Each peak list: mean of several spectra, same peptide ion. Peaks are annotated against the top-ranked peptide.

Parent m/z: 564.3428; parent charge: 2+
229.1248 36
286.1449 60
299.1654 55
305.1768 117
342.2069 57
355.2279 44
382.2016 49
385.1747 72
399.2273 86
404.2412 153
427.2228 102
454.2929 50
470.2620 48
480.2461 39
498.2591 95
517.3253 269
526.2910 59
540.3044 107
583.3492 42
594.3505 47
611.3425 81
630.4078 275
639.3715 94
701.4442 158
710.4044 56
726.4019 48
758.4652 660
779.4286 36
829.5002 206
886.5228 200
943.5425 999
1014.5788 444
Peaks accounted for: 943.5425 = y11; 758.4652 = y8; 1014.5788 = y12; 630.4078 = y6; 517.3253 = y5; 829.5002 = y9; 886.5228 = y10; 701.4442 = y7; 404.2412 = y4; 305.1768 = y3; 427.2228 = b6; 498.2591 = b7; 399.2273 = a6; 611.3425 = b8; 299.1654 = b4; 470.2620 = a7; 355.2279 = internal-GAIL; 583.3492 = a8; 480.2461 = b7-H2O
Hits:
  LAGGAGAILVSAK (prob. 99%)
Mods: none
Theoretical neutral mass: 1126.6710 Da
Matched intensity: 84%
Bonds covered: 10 of 12
Order not fixed by the main ion series: S11-K13

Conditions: organism=Zea mays. Fragmented by CID.